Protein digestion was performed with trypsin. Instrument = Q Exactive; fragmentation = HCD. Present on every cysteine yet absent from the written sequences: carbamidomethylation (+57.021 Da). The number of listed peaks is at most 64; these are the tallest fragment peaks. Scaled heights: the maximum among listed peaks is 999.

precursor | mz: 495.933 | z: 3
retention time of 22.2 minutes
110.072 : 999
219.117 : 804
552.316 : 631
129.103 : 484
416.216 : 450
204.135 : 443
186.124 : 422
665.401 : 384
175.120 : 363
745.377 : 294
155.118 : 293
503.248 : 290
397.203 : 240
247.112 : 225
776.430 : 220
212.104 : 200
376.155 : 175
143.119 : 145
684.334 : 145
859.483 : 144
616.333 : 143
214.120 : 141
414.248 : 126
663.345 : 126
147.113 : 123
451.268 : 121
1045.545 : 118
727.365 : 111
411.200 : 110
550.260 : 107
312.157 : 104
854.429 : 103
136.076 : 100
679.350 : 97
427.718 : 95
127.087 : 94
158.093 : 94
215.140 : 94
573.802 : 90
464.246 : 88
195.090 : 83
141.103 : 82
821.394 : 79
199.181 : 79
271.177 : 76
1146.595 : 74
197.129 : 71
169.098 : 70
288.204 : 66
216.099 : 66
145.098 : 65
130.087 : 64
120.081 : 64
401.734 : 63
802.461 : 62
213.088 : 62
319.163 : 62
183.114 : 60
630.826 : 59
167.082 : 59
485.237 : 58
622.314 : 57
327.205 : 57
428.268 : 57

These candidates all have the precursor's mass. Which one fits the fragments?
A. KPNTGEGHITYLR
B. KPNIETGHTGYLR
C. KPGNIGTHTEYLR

Best fit: A
Matching b and y ions: 16 for A, 7 for B and 5 for C.

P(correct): 99%
Peak assignments: 110.072 Imm-H; 552.316 y4; 665.401 y5; 175.120 y1; 684.334 b7; 859.483 y7; 451.268 y3; 1045.545 y9; 411.200 b8²⁺; 136.076 Imm-Y; 679.350 y12²⁺; 158.093 y1-NH3; 573.802 y10²⁺; 821.394 b8; 271.177 y2-NH3; 1146.595 y10; 288.204 y2; 401.734 y6²⁺; 802.461 y6; 630.826 y11²⁺; 622.314 y11-NH3²⁺
Likely also present: M[Oxidation]VEISPDGK, 2+, precursor 496.24. Ions: 147.113 y1; 204.135 y2; 247.112 b2; 319.163 y3; 376.155 b3; 416.216 y4; 503.248 y5; 616.333 y6; 745.377 y7